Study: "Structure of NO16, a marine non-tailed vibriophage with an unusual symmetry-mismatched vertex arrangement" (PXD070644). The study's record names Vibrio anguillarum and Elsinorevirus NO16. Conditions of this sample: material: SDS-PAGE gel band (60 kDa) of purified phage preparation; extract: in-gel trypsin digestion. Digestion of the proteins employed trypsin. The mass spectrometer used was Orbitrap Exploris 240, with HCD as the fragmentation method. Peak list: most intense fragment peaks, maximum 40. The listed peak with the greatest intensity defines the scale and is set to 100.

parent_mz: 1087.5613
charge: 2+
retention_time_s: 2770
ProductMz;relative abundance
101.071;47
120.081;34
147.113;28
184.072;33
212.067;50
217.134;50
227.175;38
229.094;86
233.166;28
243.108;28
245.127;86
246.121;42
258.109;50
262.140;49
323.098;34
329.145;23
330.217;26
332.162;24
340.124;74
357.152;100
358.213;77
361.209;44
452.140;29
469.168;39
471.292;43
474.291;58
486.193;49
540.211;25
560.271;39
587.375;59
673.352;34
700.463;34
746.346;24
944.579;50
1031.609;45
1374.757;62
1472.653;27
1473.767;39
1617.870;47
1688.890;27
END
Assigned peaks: 101.071 is imm(Q), 120.081 is imm(F), 147.113 is y1+, 212.067 is b2-NH3+, 217.134 is internal PF-CO, 227.175 is internal IL, 229.094 is b2+, 243.108 is internal NQ, 245.127 is internal PF, 258.109 is internal QE, 262.140 is y2+, 329.145 is internal QEA, 332.162 is internal SPF, 340.124 is b3-NH3+, 357.152 is b3+, 358.213 is internal PFI, 361.209 is y3+, 469.168 is b4-NH3+, 474.291 is y4+, 486.193 is b4+, 540.211 is b5-NH3+, 587.375 is y5+, 700.463 is y6+, 944.579 is y8+, 1031.609 is y9+, 1374.757 is y12+, 1617.870 is y15+, 1688.890 is y16+
Suggested sequence: NNQEAGSVDLDSPFILLVDK
Estimated probability: 90%
Runners-up: none
Mods: none; Monoisotopic mass: 2173.0903 Da; Precursor mass error: +8.2 ppm; Cleavages seen: 13 of 19; Precursor neutral mass: 2173.108 Da; Residues whose order the peaks leave open: G6-V8, D9-D11, P13-F14